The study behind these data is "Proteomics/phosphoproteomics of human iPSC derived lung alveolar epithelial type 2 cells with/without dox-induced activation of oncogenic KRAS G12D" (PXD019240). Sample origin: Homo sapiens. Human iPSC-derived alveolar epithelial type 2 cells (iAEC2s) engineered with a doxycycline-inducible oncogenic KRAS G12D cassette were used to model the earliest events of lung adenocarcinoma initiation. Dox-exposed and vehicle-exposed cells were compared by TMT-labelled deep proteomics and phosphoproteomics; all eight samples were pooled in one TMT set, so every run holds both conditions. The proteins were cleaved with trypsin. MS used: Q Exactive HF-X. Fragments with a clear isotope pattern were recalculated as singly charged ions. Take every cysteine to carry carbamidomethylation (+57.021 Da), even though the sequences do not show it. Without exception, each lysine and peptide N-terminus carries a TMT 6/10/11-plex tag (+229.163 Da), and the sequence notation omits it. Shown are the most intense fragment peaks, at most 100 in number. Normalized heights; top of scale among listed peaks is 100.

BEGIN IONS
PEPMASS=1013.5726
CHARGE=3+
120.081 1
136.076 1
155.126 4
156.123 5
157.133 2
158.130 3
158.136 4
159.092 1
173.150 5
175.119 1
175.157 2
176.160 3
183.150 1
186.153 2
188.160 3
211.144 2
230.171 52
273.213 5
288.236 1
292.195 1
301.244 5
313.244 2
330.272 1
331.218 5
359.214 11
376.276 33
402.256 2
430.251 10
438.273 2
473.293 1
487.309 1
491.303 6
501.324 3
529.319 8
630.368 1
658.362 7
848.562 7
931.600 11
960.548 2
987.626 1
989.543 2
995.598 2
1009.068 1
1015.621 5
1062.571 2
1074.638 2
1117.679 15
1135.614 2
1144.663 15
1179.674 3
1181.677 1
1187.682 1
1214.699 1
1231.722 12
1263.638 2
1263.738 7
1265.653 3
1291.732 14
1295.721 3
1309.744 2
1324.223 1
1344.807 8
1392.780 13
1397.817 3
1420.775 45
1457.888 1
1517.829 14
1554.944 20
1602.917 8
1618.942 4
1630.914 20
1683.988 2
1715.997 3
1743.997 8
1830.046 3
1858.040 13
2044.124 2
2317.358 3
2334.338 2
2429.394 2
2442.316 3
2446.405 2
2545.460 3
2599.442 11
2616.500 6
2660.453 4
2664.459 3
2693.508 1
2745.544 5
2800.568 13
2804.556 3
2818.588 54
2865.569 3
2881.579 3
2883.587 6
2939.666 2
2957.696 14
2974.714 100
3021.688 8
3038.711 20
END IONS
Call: EAVEKEFEPLLNWM[Oxidation]KDK
ID confidence: almost certain
Molecular formula: C128[13C]16H228N26[15N]4O38S
Matched intensity: 60%
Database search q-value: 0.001
From protein: Endoplasmin (HSP90B1, P14625)
Protein positions: 609-625
Protein's organism: Homo sapiens
Precursor neutral mass: 3037.696 Da
Order taken from the database: none
Fragment ions:
376.276: y1+
491.303: y2+
848.562: y3+
995.598: y4+
1181.677: y5+
1295.721: y6+
1618.942: y9+
359.214: b1+
430.251: b2+
529.319: b3+
658.362: b4+
1015.621: b5+
1144.663: b6+
1291.732: b7+
1420.775: b8+
1517.829: b9+
1630.914: b10+
1743.997: b11+
1858.040: b12+
2044.124: b13+
473.293: y2-H2O+
931.600: y4-CH4SO+
1117.679: y5-CH4SO+
1231.722: y6-CH4SO+
1344.807: y7-CH4SO+
1457.888: y8-CH4SO+
1554.944: y9-CH4SO+
1683.988: y10-CH4SO+
2317.358: y13-CH4SO+
2446.405: y14-CH4SO+
2545.460: y15-CH4SO+
2616.500: y16-CH4SO+
2599.442: b16-CH4SO+
331.218: a1+
402.256: a2+
501.324: a3+
630.368: a4+
987.626: a5+
1263.738: a7+
1392.780: a8+
1602.917: a10+
1715.997: a11+
1830.046: a12+
3038.711: prec+
438.273: internal-PLLN
120.081: F immonium
159.092: W immonium
230.171: tag ion